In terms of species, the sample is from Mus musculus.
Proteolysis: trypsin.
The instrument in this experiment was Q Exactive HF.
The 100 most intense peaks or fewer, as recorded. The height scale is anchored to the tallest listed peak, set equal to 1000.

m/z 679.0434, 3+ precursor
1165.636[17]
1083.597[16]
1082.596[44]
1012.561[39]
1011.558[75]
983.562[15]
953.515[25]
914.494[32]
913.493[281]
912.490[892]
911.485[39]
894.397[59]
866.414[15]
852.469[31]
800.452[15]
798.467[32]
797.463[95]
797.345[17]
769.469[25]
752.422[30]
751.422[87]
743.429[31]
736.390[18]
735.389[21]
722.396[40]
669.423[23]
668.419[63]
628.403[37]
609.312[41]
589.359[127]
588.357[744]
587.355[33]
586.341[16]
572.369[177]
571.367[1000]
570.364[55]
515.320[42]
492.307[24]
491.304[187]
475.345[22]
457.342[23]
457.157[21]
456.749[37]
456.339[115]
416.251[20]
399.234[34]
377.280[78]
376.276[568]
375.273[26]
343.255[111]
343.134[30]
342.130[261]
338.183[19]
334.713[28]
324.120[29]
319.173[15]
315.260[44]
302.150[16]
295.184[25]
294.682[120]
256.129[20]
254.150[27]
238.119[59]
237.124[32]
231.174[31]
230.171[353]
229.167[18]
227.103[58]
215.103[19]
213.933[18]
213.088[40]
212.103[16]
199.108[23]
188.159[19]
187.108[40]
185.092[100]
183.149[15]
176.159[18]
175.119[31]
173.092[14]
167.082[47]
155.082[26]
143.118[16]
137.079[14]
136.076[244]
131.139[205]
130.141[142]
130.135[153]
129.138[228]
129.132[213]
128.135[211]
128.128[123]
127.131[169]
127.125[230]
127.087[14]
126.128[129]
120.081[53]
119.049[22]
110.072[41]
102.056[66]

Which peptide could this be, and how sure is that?
[TMT6plex]-LLDPEDVATTYPDK[TMT6plex]
Estimated confidence: very strong

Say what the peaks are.
376.276 [y1], 491.304 [y2], 588.357 [y3], 294.682 [y3++], 751.422 [y4], 852.469 [y5], 953.515 [y6], 343.255 [b1], 456.339 [b2], 571.367 [b3], 668.419 [b4], 797.463 [b5], 912.490 [b6], 1011.558 [b7], 1082.596 [b8], 1165.636 [b9-H2O], 315.260 [a1], 769.469 [a5], 983.562 [a7], 155.082 [AT-H2O internal], 173.092 [AT internal], 185.092 [DP-CO internal], 187.108 [DV-CO internal], 199.108 [PE-CO internal], 213.088 [DP internal], 215.103 [DV internal], 227.103 [PE internal], 324.120 [DPE-H2O internal], 342.130 [DPE internal], 457.157 [DPED internal], 102.056 [Imm-E], 136.076 [Imm-Y], 230.171 [whole tag], 126.128 [reporter ion], 127.125 [reporter ion], 127.131 [reporter ion], 128.128 [reporter ion], 128.135 [reporter ion], 129.132 [reporter ion], 129.138 [reporter ion], 130.135 [reporter ion], 130.141 [reporter ion], 131.139 [reporter ion], 137.079 [Imm-Y M+1], 231.174 [whole tag M+1], 295.184 [y3++ M+1], 343.134 [DPE internal M+1], 377.280 [y1 M+1], 457.342 [b2 M+1], 492.307 [y2 M+1], 572.369 [b3 M+1], 589.359 [y3 M+1], 669.423 [b4 M+1], 752.422 [y4 M+1], 798.467 [b5 M+1], 913.493 [b6 M+1], 914.494 [b6 M+2], 1012.561 [b7 M+1], 1083.597 [b8 M+1]

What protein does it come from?
Dystrophin (Dmd, P11531), residues 212 to 225.